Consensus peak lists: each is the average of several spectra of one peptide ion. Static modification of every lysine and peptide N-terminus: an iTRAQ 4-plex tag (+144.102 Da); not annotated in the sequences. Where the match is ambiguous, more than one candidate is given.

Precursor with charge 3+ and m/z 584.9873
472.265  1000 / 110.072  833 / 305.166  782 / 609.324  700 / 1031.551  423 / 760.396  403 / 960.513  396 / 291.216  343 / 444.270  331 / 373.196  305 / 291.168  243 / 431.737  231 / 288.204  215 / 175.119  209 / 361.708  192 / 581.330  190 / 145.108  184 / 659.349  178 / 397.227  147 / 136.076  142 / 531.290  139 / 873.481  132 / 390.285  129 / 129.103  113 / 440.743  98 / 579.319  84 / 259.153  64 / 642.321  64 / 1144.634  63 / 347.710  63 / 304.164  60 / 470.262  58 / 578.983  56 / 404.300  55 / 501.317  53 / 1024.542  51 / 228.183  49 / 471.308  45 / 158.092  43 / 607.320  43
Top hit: NNVHIASLTQNEIR (99%)
PTMs: only the fixed ones | Calculated monoisotopic mass: 1751.9400 Da | Cleavages seen: 12 of 13 | Residues the ladder does not order: N11-E12
Peak identities:
110.072,imm H
145.108,cleaved tag
158.092,y1-NH3
175.119,y1
259.153,b1
288.204,y2
305.166,b4++
361.708,b5++
373.196,b2
397.227,b6++
431.737,b7-H2O++
440.743,b7++
444.270,a3
472.265,b3
531.290,y4
578.983,parent-H2O+++
579.319,parent-NH3+++
581.330,a4
609.324,b4
642.321,y5-NH3
659.349,y5
760.396,y6
873.481,y7
960.513,y8
1031.551,y9
1144.634,y10

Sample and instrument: Species: Plasmodium falciparum. The method of fragmentation was HCD.